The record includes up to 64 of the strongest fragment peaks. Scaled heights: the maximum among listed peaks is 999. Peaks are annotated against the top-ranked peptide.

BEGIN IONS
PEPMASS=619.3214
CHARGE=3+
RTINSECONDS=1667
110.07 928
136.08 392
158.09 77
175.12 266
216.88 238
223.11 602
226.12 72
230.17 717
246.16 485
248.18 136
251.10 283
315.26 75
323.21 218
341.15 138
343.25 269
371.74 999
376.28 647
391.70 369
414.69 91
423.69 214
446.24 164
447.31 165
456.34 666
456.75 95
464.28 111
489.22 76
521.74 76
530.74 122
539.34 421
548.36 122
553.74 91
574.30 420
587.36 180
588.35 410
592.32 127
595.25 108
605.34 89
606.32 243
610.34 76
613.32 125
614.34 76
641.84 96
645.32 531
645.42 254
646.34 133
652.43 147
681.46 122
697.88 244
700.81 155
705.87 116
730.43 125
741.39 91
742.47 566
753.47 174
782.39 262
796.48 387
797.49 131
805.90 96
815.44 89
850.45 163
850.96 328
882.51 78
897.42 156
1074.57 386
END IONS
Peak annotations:
175.12: y1 +R
246.16: y2 +A
446.24: y4 +AE
574.30: y5 +Q
782.39: y7 +HA
391.70: y7++
897.42: y8 +D
530.74: y9++ +Y
700.81: y12++ +PQD
343.25: b1 +[TMT6plex]-I
456.34: b2 +L
681.46: b4 +PQ
796.48: b5 +D
1074.57: b7 +YD
606.32: b8++ +H
641.84: b9++ +A
705.87: b10++ +Q
741.39: b11++ +A
805.90: b12++ +E
158.09: y1-NH3
521.74: y9-H2O++
315.26: a1
613.32: precursor-H2O+++
226.12: int(PQ)
341.15: int(PQD)
110.07: immonium H
136.08: immonium Y
230.17: whole tag
Proposed peptide: [TMT6plex]-ILPQDYDHAQAEAR (0.99)
Modified residues: a TMT 6/10/11-plex tag on the N-terminus | Formula: C78[13C]4H127N22[15N]O26 | Monoisotopic mass: 1854.9427 Da | Precursor mass error: -0.2 ppm | Intensity explained: 47% | Cleavages seen: 12 of 13 | Observed mass: 1854.942 Da | Specificity: one end was not made by the enzyme | Residues whose order the peaks leave open: P3-Q4

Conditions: The specimen is from Rattus norvegicus. Experimental condition: material: adenohypophysis; multiplexed conditions: negative control and GnRH (gonadorelin) treated. Proteins were digested with trypsin. The instrument in this experiment was Q Exactive HF; ions were fragmented by HCD.